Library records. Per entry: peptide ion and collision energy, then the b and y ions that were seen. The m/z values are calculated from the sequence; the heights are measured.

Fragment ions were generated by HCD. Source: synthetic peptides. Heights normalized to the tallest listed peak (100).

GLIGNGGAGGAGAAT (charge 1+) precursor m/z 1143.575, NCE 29
x:171.11 | abundance:9 | label:b2 / x:284.20 | abundance:20 | label:b3 / x:319.16 | abundance:11 | label:y4 / x:341.22 | abundance:18 | label:b4 / x:390.20 | abundance:14 | label:y5
x:447.22 | abundance:33 | label:y6 / x:455.26 | abundance:14 | label:b5 / x:504.24 | abundance:62 | label:y7 / x:512.28 | abundance:15 | label:b6 / x:569.30 | abundance:14 | label:b7
x:575.28 | abundance:44 | label:y8 / x:632.30 | abundance:42 | label:y9 / x:640.34 | abundance:45 | label:b8 / x:689.32 | abundance:94 | label:y10 / x:697.36 | abundance:29 | label:b9
x:754.38 | abundance:27 | label:b10 / x:803.36 | abundance:28 | label:y11 / x:825.42 | abundance:74 | label:b11 / x:860.39 | abundance:100 | label:y12 / x:882.44 | abundance:40 | label:b12
x:953.48 | abundance:83 | label:b13 / x:973.47 | abundance:49 | label:y13 / x:1024.52 | abundance:64 | label:b14

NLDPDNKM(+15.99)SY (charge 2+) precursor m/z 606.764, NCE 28
x:182.08 | abundance:10 | label:y1 / x:228.13 | abundance:100 | label:b2 / x:269.11 | abundance:13 | label:y2 / x:343.16 | abundance:39 | label:b3 / x:416.15 | abundance:3 | label:y3
x:435.69 | abundance:29 | label:y7^2 / x:440.21 | abundance:1 | label:b4 / x:472.71 | abundance:1 | label:b8^2 / x:493.20 | abundance:10 | label:y8^2 / x:516.23 | abundance:3 | label:b9^2
x:544.24 | abundance:5 | label:y4 / x:549.74 | abundance:2 | label:y9^2 / x:555.24 | abundance:3 | label:b5 / x:658.29 | abundance:10 | label:y5 / x:669.28 | abundance:1 | label:b6
x:773.31 | abundance:5 | label:y6 / x:797.38 | abundance:2 | label:b7 / x:870.37 | abundance:93 | label:y7 / x:944.41 | abundance:4 | label:b8 / x:985.39 | abundance:35 | label:y8
x:1031.45 | abundance:2 | label:b9 / x:1098.48 | abundance:1 | label:y9

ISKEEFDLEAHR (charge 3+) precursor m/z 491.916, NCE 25
x:156.59 | abundance:1 | label:y2^2 / x:175.12 | abundance:7 | label:y1 / x:192.11 | abundance:6 | label:y3^2 / x:201.12 | abundance:10 | label:b2 / x:256.63 | abundance:4 | label:y4^2
x:312.18 | abundance:10 | label:y2 / x:313.17 | abundance:24 | label:y5^2 / x:329.22 | abundance:1 | label:b3 / x:367.69 | abundance:1 | label:b6^2 / x:370.69 | abundance:5 | label:y6^2
x:383.21 | abundance:36 | label:y3 / x:425.20 | abundance:21 | label:b7^2 / x:444.22 | abundance:4 | label:y7^2 / x:458.26 | abundance:2 | label:b4 / x:481.75 | abundance:5 | label:b8^2
x:508.74 | abundance:3 | label:y8^2 / x:512.26 | abundance:46 | label:y4 / x:546.27 | abundance:4 | label:b9^2 / x:573.26 | abundance:14 | label:y9^2 / x:581.78 | abundance:1 | label:b10^2
x:587.30 | abundance:4 | label:b5 / x:625.34 | abundance:15 | label:y5 / x:637.31 | abundance:37 | label:y10^2 / x:650.31 | abundance:1 | label:b11^2 / x:680.83 | abundance:100 | label:y11^2
x:734.37 | abundance:3 | label:b6 / x:740.37 | abundance:8 | label:y6 / x:849.40 | abundance:24 | label:b7 / x:887.44 | abundance:3 | label:y7 / x:962.48 | abundance:4 | label:b8
x:1016.48 | abundance:2 | label:y8 / x:1091.53 | abundance:1 | label:b9 / x:1145.52 | abundance:3 | label:y9 / x:1162.56 | abundance:1 | label:b10

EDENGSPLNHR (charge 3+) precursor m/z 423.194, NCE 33
x:175.12 | abundance:26 | label:y1 / x:245.08 | abundance:8 | label:b2 / x:270.16 | abundance:2 | label:y4^2 / x:312.18 | abundance:20 | label:y2 / x:318.68 | abundance:100 | label:y5^2
x:362.20 | abundance:12 | label:y6^2 / x:390.71 | abundance:11 | label:y7^2 / x:426.22 | abundance:55 | label:y3 / x:447.73 | abundance:3 | label:y8^2 / x:539.30 | abundance:38 | label:y4
x:636.36 | abundance:100 | label:y5 / x:723.39 | abundance:7 | label:y6 / x:780.41 | abundance:9 | label:y7 / x:894.45 | abundance:1 | label:y8

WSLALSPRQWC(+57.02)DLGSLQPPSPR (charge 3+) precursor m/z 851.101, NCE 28
x:175.12 | abundance:6 | label:y1 / x:274.12 | abundance:21 | label:b2 / x:277.16 | abundance:19 | label:y5^2 / x:387.20 | abundance:9 | label:b3 / x:456.26 | abundance:8 | label:y4
x:456.26 | abundance:8 | label:b8^2 / x:458.24 | abundance:14 | label:b4 / x:526.30 | abundance:6 | label:y10^2 / x:553.31 | abundance:76 | label:y5 / x:571.32 | abundance:6 | label:b5
x:658.36 | abundance:3 | label:b6 / x:681.37 | abundance:21 | label:y6 / x:750.86 | abundance:6 | label:b12^2 / x:794.45 | abundance:11 | label:y7 / x:807.40 | abundance:5 | label:b13^2
x:835.91 | abundance:4 | label:b14^2 / x:881.48 | abundance:11 | label:y8 / x:938.51 | abundance:41 | label:y9 / x:947.47 | abundance:60 | label:y16^2 / x:990.99 | abundance:100 | label:y17^2
x:1047.53 | abundance:87 | label:y18^2 / x:1048.52 | abundance:34 | label:b18^2 / x:1051.59 | abundance:19 | label:y10 / x:1083.05 | abundance:90 | label:y19^2 / x:1097.05 | abundance:3 | label:b19^2
x:1139.59 | abundance:59 | label:y20^2 / x:1140.57 | abundance:28 | label:b20^2 / x:1166.62 | abundance:9 | label:y11 / x:1183.11 | abundance:45 | label:y21^2 / x:1326.65 | abundance:4 | label:y12
x:1500.71 | abundance:3 | label:b12

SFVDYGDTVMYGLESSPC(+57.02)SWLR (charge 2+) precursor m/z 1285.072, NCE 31
x:175.12 | abundance:18 | label:y1 / x:235.11 | abundance:49 | label:b2 / x:288.20 | abundance:12 | label:y2 / x:334.18 | abundance:11 | label:b3 / x:449.20 | abundance:23 | label:b4
x:474.28 | abundance:6 | label:y3 / x:561.31 | abundance:10 | label:y4 / x:612.27 | abundance:11 | label:b5 / x:669.29 | abundance:5 | label:b6 / x:784.31 | abundance:6 | label:b7
x:818.40 | abundance:67 | label:y6 / x:885.36 | abundance:16 | label:b8 / x:905.43 | abundance:34 | label:y7 / x:984.43 | abundance:7 | label:b9 / x:992.46 | abundance:56 | label:y8
x:1115.47 | abundance:7 | label:b10 / x:1121.50 | abundance:46 | label:y9 / x:1234.59 | abundance:19 | label:y10 / x:1291.61 | abundance:100 | label:y11 / x:1454.67 | abundance:66 | label:y12
x:1585.71 | abundance:71 | label:y13 / x:1684.78 | abundance:18 | label:y14 / x:1785.83 | abundance:9 | label:y15 / x:1900.86 | abundance:4 | label:y16 / x:1957.88 | abundance:10 | label:y17

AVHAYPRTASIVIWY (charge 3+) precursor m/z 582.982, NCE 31
x:171.11 | abundance:3 | label:b2 / x:182.08 | abundance:59 | label:y1 / x:308.17 | abundance:17 | label:b3 / x:368.16 | abundance:27 | label:y2 / x:379.21 | abundance:11 | label:b4
x:448.74 | abundance:1 | label:b8^2 / x:481.24 | abundance:1 | label:y3 / x:484.26 | abundance:2 | label:b9^2 / x:527.78 | abundance:25 | label:b10^2 / x:542.27 | abundance:7 | label:b5
x:584.32 | abundance:79 | label:b11^2 / x:633.85 | abundance:100 | label:b12^2 / x:690.39 | abundance:14 | label:b13^2 / x:783.43 | abundance:1 | label:b14^2 / x:967.51 | abundance:1 | label:b9
x:1054.54 | abundance:6 | label:b10 / x:1167.63 | abundance:15 | label:b11 / x:1266.70 | abundance:23 | label:b12 / x:1379.78 | abundance:9 | label:b13

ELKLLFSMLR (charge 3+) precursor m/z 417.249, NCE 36
x:175.12 | abundance:48 | label:y1 / x:288.20 | abundance:40 | label:y2 / x:371.23 | abundance:4 | label:b3 / x:419.24 | abundance:38 | label:y3 / x:484.31 | abundance:11 | label:b4
x:506.28 | abundance:100 | label:y4 / x:597.40 | abundance:6 | label:b5 / x:653.34 | abundance:23 | label:y5 / x:766.43 | abundance:4 | label:y6 / x:879.51 | abundance:4 | label:y7

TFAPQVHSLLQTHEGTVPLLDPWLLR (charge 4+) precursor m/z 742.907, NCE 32
x:175.12 | abundance:6 | label:y1 / x:249.12 | abundance:16 | label:b2 / x:288.20 | abundance:4 | label:y2 / x:320.16 | abundance:6 | label:b3 / x:342.71 | abundance:33 | label:y5^2
x:400.23 | abundance:4 | label:y6^2 / x:401.29 | abundance:12 | label:y3 / x:545.27 | abundance:1 | label:b5 / x:561.84 | abundance:6 | label:y9^2 / x:587.37 | abundance:16 | label:y4
x:644.34 | abundance:2 | label:b6 / x:662.36 | abundance:2 | label:b12^2 / x:684.42 | abundance:100 | label:y5 / x:730.89 | abundance:2 | label:b13^2 / x:781.40 | abundance:3 | label:b7
x:795.41 | abundance:6 | label:b14^2 / x:799.45 | abundance:25 | label:y6 / x:823.92 | abundance:4 | label:b15^2 / x:868.43 | abundance:1 | label:b8 / x:874.44 | abundance:17 | label:b16^2
x:883.82 | abundance:2 | label:y23^3 / x:907.50 | abundance:1 | label:y24^3 / x:912.53 | abundance:18 | label:y7 / x:923.98 | abundance:31 | label:b17^2 / x:972.50 | abundance:3 | label:b18^2
x:981.52 | abundance:2 | label:b9 / x:1025.61 | abundance:4 | label:y8 / x:1029.04 | abundance:10 | label:b19^2 / x:1085.59 | abundance:1 | label:b20^2 / x:1094.60 | abundance:3 | label:b10
x:1094.61 | abundance:3 | label:y19^2 / x:1122.67 | abundance:12 | label:y9 / x:1143.10 | abundance:3 | label:b21^2 / x:1222.66 | abundance:2 | label:b11 / x:1323.71 | abundance:1 | label:b12

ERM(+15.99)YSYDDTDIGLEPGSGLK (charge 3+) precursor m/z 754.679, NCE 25
x:147.11 | abundance:1 | label:y1 / x:279.67 | abundance:2 | label:y6^2 / x:317.22 | abundance:1 | label:y3 / x:400.73 | abundance:1 | label:y8^2 / x:485.78 | abundance:7 | label:y10^2
x:538.70 | abundance:4 | label:b8^2 / x:558.32 | abundance:54 | label:y6 / x:589.23 | abundance:10 | label:b9^2 / x:596.25 | abundance:4 | label:b4 / x:646.74 | abundance:35 | label:b10^2
x:683.28 | abundance:6 | label:b5 / x:687.37 | abundance:26 | label:y7 / x:703.28 | abundance:9 | label:b11^2 / x:731.79 | abundance:13 | label:b12^2 / x:788.34 | abundance:5 | label:b13^2
x:800.45 | abundance:19 | label:y8 / x:846.35 | abundance:9 | label:b6 / x:852.86 | abundance:4 | label:b14^2 / x:857.47 | abundance:100 | label:y9 / x:961.37 | abundance:6 | label:b7
x:970.56 | abundance:13 | label:y10 / x:1076.40 | abundance:7 | label:b8 / x:1085.58 | abundance:10 | label:y11 / x:1177.45 | abundance:6 | label:b9 / x:1186.63 | abundance:1 | label:y12
x:1292.47 | abundance:43 | label:b10 / x:1405.56 | abundance:4 | label:b11 / x:1462.58 | abundance:8 | label:b12 / x:1704.71 | abundance:1 | label:b14

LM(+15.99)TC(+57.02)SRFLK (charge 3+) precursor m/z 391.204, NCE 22
x:147.11 | abundance:9 | label:y1 / x:260.20 | abundance:1 | label:y2 / x:261.13 | abundance:8 | label:b2 / x:325.70 | abundance:1 | label:y5^2 / x:362.17 | abundance:1 | label:b3
x:383.17 | abundance:2 | label:b6^2 / x:405.72 | abundance:7 | label:y6^2 / x:407.27 | abundance:1 | label:y3 / x:456.24 | abundance:100 | label:y7^2 / x:513.25 | abundance:2 | label:b8^2
x:529.76 | abundance:97 | label:y8^2 / x:563.37 | abundance:1 | label:y4 / x:650.40 | abundance:4 | label:y5 / x:810.43 | abundance:3 | label:y6 / x:911.48 | abundance:1 | label:y7
x:912.41 | abundance:4 | label:b7

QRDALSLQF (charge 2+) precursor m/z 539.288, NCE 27
x:166.09 | abundance:31 | label:y1 / x:285.17 | abundance:2 | label:b2 / x:292.66 | abundance:1 | label:b5^2 / x:294.14 | abundance:24 | label:y2 / x:336.18 | abundance:9 | label:b6^2
x:392.72 | abundance:11 | label:b7^2 / x:407.23 | abundance:4 | label:y3 / x:456.75 | abundance:11 | label:b8^2 / x:471.23 | abundance:4 | label:b4 / x:494.26 | abundance:2 | label:y4
x:584.32 | abundance:40 | label:b5 / x:607.34 | abundance:1 | label:y5 / x:671.35 | abundance:86 | label:b6 / x:784.43 | abundance:100 | label:b7 / x:912.49 | abundance:38 | label:b8